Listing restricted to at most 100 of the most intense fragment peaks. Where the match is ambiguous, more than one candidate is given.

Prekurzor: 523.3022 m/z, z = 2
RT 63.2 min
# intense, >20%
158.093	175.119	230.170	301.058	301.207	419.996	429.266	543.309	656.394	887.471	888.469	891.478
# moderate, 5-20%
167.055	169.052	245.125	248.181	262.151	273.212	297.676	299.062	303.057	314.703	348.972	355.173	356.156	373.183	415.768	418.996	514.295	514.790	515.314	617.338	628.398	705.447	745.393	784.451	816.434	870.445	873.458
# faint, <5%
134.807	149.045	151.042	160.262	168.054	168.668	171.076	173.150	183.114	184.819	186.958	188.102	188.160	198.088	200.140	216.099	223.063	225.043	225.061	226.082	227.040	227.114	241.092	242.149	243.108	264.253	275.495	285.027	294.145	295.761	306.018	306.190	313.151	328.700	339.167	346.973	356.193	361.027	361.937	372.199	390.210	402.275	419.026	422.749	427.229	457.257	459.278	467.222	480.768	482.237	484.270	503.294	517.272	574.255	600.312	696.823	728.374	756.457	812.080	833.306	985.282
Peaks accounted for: 175.12 [y1]; 262.15 [y2]; 390.21 [y3]; 503.29 [y4]; 617.34 [y5]; 745.39 [y6]; 301.21 [b1]; 429.27 [b2]; 543.31 [b3]; 656.39 [b4]; 784.45 [b5]; 158.09 [y1-NH3]; 245.13 [y2-NH3]; 372.20 [y3-H2O]; 373.18 [y3-NH3]; 600.31 [y5-NH3]; 728.37 [y6-NH3]; 273.21 [a1]; 515.31 [a3]; 628.40 [a4]; 756.46 [a5]; 514.30 [p-H2O(2+)]; 514.79 [p-NH3(2+)]; 356.19 [int QNI]; 230.17 [intact tag]
Sequences that fit:
1) [+229.1629]-AQNIQSR: 0.99
PTMs: a TMT 6/10/11-plex tag on the N-terminus
Formula: C40[13C]4H77N14[15N]O14
Calculated mass: 1044.5879 Da
Mass error: +1.9 ppm
Cleavages seen: 6 of 6
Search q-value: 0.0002
Protein match: Rho GTPase-activating protein 4 (ARHGAP4, P98171)
Position in protein: 362-368
Order taken from the database: none

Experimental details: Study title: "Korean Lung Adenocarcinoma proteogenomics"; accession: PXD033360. Sample from Homo sapiens. The sample: material: lung tissue; clinical group: never-smoker lung adenocarcinoma without EGFR or ALK alteration; extract: tryptic peptides, high-pH reversed-phase fraction, global proteome; fraction: 4. Peptides were produced with trypsin as the protease. Data were collected with HCD fragmentation on Q Exactive.